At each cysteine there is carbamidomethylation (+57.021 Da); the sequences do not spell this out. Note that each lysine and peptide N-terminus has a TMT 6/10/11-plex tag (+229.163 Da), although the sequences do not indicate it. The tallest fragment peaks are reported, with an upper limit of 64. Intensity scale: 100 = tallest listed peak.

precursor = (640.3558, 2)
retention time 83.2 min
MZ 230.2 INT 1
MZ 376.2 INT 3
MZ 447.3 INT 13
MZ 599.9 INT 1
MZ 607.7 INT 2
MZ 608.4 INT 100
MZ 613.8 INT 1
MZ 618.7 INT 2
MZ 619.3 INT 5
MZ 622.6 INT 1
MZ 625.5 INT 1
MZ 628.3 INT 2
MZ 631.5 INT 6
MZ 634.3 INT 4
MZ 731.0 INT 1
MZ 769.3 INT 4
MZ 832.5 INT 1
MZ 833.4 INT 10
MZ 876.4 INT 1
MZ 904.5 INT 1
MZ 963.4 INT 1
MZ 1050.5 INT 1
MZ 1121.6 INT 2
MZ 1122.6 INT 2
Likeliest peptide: AM[Oxidation]NVGDAK, high, 99%
Mods: oxidation on M2
Calculated monoisotopic mass: 1278.7008 Da
Mass error: -2.9 ppm
Intensity explained: 23%
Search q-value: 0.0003
Source protein: Catechol O-methyltransferase (Comt, P22734)
Peptide ends: one end was not made by the enzyme
Assignments: 447.3 y2, 833.4 b6, 631.5 prec-H2O^2+, 619.3 y4, 376.2 y1, 904.5 b7

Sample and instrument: The analysed material came from Rattus norvegicus. Experimental condition: strain: Han Wistar (RjHan:WI); time: 12 weeks on diet; diet: CDAA and CSAA animals mixed in one TMT plex. Proteins were proteolysed with trypsin. Instrument and fragmentation method: Orbitrap Fusion Lumos, CID. Fragment tolerance: 0.5 m/z.